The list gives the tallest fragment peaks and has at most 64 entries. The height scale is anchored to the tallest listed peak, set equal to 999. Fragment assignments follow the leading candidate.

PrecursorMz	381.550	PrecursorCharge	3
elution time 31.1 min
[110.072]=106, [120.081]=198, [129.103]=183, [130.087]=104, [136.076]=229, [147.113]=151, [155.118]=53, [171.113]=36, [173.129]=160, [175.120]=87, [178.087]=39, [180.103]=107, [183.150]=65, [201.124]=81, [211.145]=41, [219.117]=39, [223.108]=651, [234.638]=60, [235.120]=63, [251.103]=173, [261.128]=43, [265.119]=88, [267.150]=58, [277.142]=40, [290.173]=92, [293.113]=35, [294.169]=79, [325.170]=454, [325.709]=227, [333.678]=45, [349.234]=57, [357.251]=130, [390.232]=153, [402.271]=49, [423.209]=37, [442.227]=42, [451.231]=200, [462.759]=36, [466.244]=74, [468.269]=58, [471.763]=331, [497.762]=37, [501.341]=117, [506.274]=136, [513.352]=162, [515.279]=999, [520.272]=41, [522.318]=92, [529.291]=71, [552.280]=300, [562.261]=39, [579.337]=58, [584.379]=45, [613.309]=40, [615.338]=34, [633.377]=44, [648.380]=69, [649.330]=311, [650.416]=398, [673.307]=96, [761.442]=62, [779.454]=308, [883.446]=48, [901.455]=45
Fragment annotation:
y(1) 147.113
y(3) 357.251
y(4) 513.352
y(5) 650.416
y(5)++ 325.709
y(6) 779.454
y(6)++ 390.232
y(7)++ 471.763
y(8)++ 515.279
b(2) 201.124
b(7) 883.446
b(7)++ 442.227
y(1)-H2O 129.103
y(1)-NH3 130.087
y(6)-H2O 761.442
y(7)-H2O++ 462.759
y(8)-H2O++ 506.274
a(2) 173.129
PL-CO internal 183.150
PL internal 211.145
SY-CO internal 223.108
SY internal 251.103
YE-CO internal 265.119
YE internal 293.113
HR internal 294.169
EHR internal 423.209
Imm-H 110.072
Imm-Y 136.076
Suggested sequence: LSYEHRPLK
Assignment confidence: 0.99
Close rivals: none found
PTMs: none
Calculated mass: 1141.6244 Da
From protein: Mediator of RNA polymerase II transcription subunit 12 (MED12, Q93074)
Taxon: Homo sapiens
Order not shown by the fragments: none

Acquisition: Taxonomy: Homo sapiens. These are HCD spectra.